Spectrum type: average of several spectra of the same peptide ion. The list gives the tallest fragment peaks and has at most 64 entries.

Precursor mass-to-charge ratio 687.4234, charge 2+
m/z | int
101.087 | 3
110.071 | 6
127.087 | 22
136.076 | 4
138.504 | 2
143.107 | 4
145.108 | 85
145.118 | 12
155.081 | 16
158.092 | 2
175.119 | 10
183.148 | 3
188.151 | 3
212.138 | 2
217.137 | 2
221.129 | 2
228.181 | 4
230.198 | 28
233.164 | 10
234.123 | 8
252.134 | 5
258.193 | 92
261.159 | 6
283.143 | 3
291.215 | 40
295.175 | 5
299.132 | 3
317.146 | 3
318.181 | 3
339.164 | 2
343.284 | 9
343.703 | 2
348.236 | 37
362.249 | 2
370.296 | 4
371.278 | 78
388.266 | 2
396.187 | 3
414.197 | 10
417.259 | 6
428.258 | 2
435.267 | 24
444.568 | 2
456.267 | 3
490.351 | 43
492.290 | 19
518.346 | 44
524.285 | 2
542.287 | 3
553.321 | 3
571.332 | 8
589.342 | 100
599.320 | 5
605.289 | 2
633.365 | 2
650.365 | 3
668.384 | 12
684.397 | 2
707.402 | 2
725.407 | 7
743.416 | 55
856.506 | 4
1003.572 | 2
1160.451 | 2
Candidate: [iTRAQ4plex]-LIFIGPPGSGK[iTRAQ4plex] (prob. 99%)
Molecular formula: C60[13C]6H108N14[15N]2O15
Intensity explained: 86%
Backbone bonds with an ion: 10 of 10
Protein: Adenylate kinase 4 (ADK1, O82514)
Position in protein: 36-46
Order not shown by the fragments: none
Peak assignments: 291.215 -> y1 | 348.236 -> y2 | 435.267 -> y3 | 492.290 -> y4 | 589.342 -> y5 | 295.175 -> y5 2+ | 343.703 -> y6 2+ | 743.416 -> y7 | 856.506 -> y8 | 1003.572 -> y9 | 258.193 -> b1 | 371.278 -> b2 | 518.346 -> b3 | 417.259 -> y3-H2O | 571.332 -> y5-H2O | 668.384 -> y6-H2O | 725.407 -> y7-H2O | 230.198 -> a1 | 343.284 -> a2 | 490.351 -> a3 | 127.087 -> internal-GP-CO | 155.081 -> internal-GP | 233.164 -> internal-IF-CO | 252.134 -> internal-GPP | 261.159 -> internal-IF | 299.132 -> internal-PGSG | 318.181 -> internal-FIG | 339.164 -> internal-PPGS | 396.187 -> internal-PPGSG | 145.108 -> whole tag

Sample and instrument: The sample originates from Arabidopsis thaliana. Precursors were fragmented using HCD.